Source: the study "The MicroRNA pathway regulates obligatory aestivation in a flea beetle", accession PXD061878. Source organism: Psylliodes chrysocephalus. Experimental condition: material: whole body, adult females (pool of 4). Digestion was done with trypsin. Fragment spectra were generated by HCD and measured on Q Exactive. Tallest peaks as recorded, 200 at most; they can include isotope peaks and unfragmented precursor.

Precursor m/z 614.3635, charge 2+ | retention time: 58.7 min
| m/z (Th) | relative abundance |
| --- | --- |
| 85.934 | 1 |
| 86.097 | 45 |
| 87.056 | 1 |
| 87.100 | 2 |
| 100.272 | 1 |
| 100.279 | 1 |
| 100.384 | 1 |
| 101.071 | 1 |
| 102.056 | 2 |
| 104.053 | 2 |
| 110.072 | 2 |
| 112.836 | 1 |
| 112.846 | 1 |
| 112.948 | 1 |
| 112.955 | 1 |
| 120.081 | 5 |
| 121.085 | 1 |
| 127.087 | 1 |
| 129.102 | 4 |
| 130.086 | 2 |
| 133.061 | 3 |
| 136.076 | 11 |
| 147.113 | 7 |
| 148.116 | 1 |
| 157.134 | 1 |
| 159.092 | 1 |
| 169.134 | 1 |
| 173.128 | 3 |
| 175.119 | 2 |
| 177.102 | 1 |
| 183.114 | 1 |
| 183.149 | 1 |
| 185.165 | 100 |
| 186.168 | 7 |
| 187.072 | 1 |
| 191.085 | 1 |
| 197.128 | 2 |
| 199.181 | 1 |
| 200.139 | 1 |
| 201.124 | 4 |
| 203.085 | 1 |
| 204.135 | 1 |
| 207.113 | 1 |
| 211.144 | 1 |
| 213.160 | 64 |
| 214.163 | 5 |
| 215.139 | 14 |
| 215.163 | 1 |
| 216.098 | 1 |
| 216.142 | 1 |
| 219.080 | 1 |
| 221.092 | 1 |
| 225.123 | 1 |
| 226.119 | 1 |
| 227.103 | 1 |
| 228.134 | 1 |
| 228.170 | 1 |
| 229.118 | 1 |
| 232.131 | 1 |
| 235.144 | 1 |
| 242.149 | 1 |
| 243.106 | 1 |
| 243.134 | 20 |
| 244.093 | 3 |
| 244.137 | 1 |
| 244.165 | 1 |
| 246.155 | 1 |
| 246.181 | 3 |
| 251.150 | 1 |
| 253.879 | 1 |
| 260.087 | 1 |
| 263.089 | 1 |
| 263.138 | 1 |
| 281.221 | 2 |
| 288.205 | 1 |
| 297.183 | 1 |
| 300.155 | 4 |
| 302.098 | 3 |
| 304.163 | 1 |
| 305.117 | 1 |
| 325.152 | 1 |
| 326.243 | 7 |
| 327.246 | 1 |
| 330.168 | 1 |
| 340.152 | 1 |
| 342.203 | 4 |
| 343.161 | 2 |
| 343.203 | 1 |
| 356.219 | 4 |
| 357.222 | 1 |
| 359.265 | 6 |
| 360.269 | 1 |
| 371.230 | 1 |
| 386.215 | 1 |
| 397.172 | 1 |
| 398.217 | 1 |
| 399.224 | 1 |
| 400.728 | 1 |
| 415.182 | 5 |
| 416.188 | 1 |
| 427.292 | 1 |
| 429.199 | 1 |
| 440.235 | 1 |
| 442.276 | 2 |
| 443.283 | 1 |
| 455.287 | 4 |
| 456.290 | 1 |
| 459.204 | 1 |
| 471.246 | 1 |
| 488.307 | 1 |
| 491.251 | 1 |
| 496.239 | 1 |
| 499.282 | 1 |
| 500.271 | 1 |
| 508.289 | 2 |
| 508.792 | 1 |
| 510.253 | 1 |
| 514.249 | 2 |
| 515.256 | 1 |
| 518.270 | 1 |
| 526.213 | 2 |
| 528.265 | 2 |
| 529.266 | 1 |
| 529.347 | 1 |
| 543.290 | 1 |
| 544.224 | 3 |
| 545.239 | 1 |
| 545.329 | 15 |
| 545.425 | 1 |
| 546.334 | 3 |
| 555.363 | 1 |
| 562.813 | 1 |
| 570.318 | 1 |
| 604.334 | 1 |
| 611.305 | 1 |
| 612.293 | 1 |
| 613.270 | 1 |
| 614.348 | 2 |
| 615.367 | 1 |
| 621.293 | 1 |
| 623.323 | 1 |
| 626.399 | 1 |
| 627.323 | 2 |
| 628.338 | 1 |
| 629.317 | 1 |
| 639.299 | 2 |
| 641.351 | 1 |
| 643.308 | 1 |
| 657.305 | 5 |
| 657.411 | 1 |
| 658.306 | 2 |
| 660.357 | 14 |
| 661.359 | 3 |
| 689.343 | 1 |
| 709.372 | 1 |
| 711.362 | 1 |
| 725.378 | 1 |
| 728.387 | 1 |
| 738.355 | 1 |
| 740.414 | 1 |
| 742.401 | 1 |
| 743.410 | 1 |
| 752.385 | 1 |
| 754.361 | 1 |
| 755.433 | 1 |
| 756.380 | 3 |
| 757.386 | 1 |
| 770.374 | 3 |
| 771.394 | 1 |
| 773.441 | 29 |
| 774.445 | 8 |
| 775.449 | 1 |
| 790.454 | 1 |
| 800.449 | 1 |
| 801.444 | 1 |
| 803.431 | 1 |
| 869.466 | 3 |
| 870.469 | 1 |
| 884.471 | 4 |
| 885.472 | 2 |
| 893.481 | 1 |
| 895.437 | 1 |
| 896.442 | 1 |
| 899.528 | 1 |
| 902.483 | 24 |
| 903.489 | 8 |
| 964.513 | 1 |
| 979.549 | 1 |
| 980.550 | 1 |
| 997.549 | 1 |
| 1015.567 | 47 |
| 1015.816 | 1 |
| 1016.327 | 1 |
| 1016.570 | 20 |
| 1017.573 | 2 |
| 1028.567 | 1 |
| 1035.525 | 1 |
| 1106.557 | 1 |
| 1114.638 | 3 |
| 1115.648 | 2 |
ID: LVLELDGELVK, probability 0.99
Chemical formula: C56H98N12O18 | Calculated mass: 1226.7122 Da | Intensity explained: 79% | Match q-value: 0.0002 | Protein: Complex I-49kD (PSYICH_LOCUS192, A0A9P0CHT5) | Protein positions: 99-109 | Residues the ladder does not order: none
Identified fragments: 147.113 (y1), 246.181 (y2), 359.265 (y3), 488.307 (y4), 545.329 (y5), 660.357 (y6), 773.441 (y7), 902.483 (y8), 1015.567 (y9), 508.289 (y9(2+)), 1114.638 (y10), 213.160 (b2), 326.243 (b3), 455.287 (b4), 740.414 (b7), 869.466 (b8), 129.102 (y1-H2O), 130.086 (y1-NH3), 228.170 (y2-H2O), 755.433 (y7-H2O), 884.471 (y8-H2O), 997.549 (y9-H2O), 499.282 (y9-H2O(2+)), 185.165 (a2), 427.292 (a4), 187.072 (GE internal), 201.124 (LD-CO internal), 215.139 (LE-CO internal), 225.123 (LE-H2O internal), 229.118 (LD internal), 243.134 (LE internal), 300.155 (GEL internal), 302.098 (DGE internal), 342.203 (VLE internal), 356.219 (LEL internal), 399.224 (GELV internal), 415.182 (ELDG internal), 471.246 (LELD internal), 86.097 (immonium L/I), 102.056 (immonium E), 87.100 (immonium L/I+i), 148.116 (y1+i), 186.168 (a2+i), 214.163 (b2+i), 216.142 (LE-CO internal+i), 244.137 (LE internal+i), 327.246 (b3+i), 343.203 (VLE internal+i), 357.222 (LEL internal+i), 360.269 (y3+i), 416.188 (ELDG internal+i), 456.290 (b4+i), 508.792 (y9(2+)+i), 546.334 (y5+i), 661.359 (y6+i), 774.445 (y7+i), 775.449 (y7+2i), 870.469 (b8+i), 885.472 (y8-H2O+i), 903.489 (y8+i), 1016.570 (y9+i), 1017.573 (y9+2i), 1115.648 (y10+i)